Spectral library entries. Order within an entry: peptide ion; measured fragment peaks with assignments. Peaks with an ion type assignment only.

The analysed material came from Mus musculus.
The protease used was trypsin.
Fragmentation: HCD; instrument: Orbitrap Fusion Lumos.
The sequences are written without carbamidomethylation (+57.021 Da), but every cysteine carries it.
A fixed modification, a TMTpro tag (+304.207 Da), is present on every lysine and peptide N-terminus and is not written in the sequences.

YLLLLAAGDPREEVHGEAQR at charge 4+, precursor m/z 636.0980
110.071 10 imm H
136.076 2 imm Y
175.119 6 y(1)
305.215 4 cleaved tag
349.173 3 y(6)^2
374.215 3 y(3)
436.554 6 y(11)^3
440.285 2 a(1)
468.279 9 b(1)
512.247 4 int PREE
560.280 7 y(5)
581.363 22 b(2)
611.316 3 int PREEV
645.323 2 y(11)-H2O^2
645.816 6 y(11)-NH3^2
654.327 100 y(11)^2
694.447 34 b(3)
697.339 3 y(6)
775.870 6 y(14)^2
796.405 2 y(7)
807.532 21 b(4)
811.388 18 y(15)^2
867.931 11 y(16)^2
873.486 2 b(13)^2
920.617 2 b(5)
924.473 4 y(17)^2
925.444 1 y(8)
1054.491 2 y(9)
Estimated probability: 0.99

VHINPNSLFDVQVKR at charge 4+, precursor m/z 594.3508
110.071 49 imm H
120.081 10 imm F
175.119 10 y(1)
184.108 4 int NP-CO
212.103 11 int NP
228.135 5 int IN
271.175 66 b(2)^2
281.125 5 int PNS-H2O
299.135 8 int PNS
305.215 13 cleaved tag
327.717 14 b(3)^2
365.194 4 int HIN
376.288 16 a(1)
384.738 43 b(4)^2
404.283 95 b(1)
433.266 4 b(5)^2
467.312 36 y(5)^2
513.348 17 a(2)
524.831 9 y(6)^2
536.314 6 y(11)^3
541.343 100 b(2)
590.347 6 b(8)^2
590.397 3 y(2)-NH3
598.360 28 y(7)^2
626.433 4 a(3)
654.427 12 b(3)
654.903 14 y(8)^2
698.419 29 y(9)^2
746.928 8 y(10)-NH3^2
755.440 25 y(10)^2
768.470 20 b(4)
795.456 10 y(11)-NH3^2
803.967 58 y(11)^2
852.476 4 y(12)-NH3^2
860.988 15 y(12)^2
933.618 5 y(5)
1048.646 5 y(6)
1195.713 6 y(7)
Estimated probability: 0.99

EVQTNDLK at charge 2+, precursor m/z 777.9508
102.055 13 imm E
305.214 69 cleaved tag
406.262 12 a(1)
434.257 100 b(1)
451.320 83 y(1)
533.324 65 b(2)
564.402 60 y(2)
661.384 37 b(3)
679.431 21 y(3)
762.430 20 b(4)
793.474 18 y(4)
876.475 19 b(5)
894.525 41 y(5)
991.504 90 b(6)
1022.578 19 y(6)
1104.586 35 b(7)
1121.648 32 y(7)
Estimated probability: 0.99

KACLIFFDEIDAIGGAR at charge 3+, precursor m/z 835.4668
120.081 24 imm F
175.119 24 y(1)
305.215 28 cleaved tag
360.199 15 y(4)
369.262 12 b(1)^2
404.780 12 b(2)^2
484.797 59 b(3)^2
541.339 70 b(4)^2
544.321 100 y(6)
597.881 71 b(5)^2
659.348 25 y(7)
671.413 46 b(6)^2
772.430 19 y(8)
802.462 43 b(8)^2
866.979 18 b(9)^2
901.475 73 y(9)
981.041 22 b(11)^2
1016.499 38 y(10)
1163.567 46 y(11)
1310.636 50 y(12)
1423.733 20 y(13)
1696.822 12 y(15)
1767.863 27 y(16)
Estimated probability: 0.99

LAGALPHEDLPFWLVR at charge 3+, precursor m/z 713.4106
110.071 47 imm H
120.081 24 imm F
159.092 11 imm W
175.119 23 y(1)
305.215 32 cleaved tag
418.298 24 b(1)
546.358 27 b(3)
604.831 13 b(9)^2
617.394 100 b(4)
656.347 20 y(10)^2
704.874 12 y(11)^2
730.479 79 b(5)
817.473 58 y(6)
930.560 40 y(7)
1045.583 32 y(8)
1174.629 52 y(9)
1311.677 23 y(10)
1408.736 28 y(11)
Estimated probability: 0.99